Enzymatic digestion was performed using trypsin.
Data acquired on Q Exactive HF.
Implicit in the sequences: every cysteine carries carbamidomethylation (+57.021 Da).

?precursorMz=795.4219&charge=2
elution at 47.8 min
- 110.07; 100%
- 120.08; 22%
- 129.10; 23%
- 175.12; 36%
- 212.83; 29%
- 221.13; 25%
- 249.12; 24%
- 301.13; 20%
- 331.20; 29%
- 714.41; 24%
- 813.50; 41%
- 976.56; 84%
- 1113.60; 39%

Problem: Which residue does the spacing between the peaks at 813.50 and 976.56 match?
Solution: Gap 163.06: tyrosine (Y), residue mass 163.06.

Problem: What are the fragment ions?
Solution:
- 331.20: y3
- 714.41: y6
- 813.50: y7
- 976.56: y8
- 1113.60: y9
- 249.12: b2
- 129.10: y1-H2O
- 221.13: a2
- 301.13: internal HY
- 110.07: imm. H
- 120.08: imm. F

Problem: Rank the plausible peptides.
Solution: FTLDHYVNLRPSK (90%)